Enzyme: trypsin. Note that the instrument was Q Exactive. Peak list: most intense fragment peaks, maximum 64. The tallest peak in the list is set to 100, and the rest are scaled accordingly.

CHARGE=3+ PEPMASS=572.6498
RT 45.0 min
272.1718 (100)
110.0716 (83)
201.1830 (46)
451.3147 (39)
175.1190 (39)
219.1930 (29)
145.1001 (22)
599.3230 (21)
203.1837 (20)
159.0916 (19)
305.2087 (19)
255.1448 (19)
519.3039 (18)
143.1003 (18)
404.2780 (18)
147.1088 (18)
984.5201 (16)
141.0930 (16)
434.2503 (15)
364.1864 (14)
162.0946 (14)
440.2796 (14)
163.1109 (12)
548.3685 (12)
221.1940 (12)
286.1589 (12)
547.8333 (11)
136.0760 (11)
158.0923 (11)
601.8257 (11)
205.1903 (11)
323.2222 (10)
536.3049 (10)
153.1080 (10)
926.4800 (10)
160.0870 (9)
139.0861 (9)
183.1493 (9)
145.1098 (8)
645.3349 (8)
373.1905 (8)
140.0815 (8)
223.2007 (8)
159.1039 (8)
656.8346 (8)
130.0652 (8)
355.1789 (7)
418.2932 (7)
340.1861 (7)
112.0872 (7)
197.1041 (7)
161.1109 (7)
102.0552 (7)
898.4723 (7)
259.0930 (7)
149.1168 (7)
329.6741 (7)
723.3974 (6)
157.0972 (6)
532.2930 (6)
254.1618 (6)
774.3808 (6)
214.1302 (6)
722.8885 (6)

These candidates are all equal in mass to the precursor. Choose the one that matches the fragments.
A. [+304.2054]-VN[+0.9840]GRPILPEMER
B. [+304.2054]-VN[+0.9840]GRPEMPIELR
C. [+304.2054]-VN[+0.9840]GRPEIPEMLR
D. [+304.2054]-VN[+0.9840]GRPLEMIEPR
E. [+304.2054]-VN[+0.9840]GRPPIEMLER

Option: D; peptide: [+304.2054]-VN[+0.9840]GRPLEMIEPR.

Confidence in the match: 0.99
Fragment matches: y1 175.1190, y2 272.1718, y5 645.3349, y6 774.3808, y8 984.5201, y10++ 599.3230, y11++ 656.8346, b1 404.2780, b2 519.3039, b7++ 536.3049, b8++ 601.8257, b10++ 722.8885, y1-NH3 158.0923, y2-H2O 254.1618, y2-NH3 255.1448, int PLE 340.1861, imm(E) 102.0552, imm(R-NH3) 112.0872, whole tag 305.2087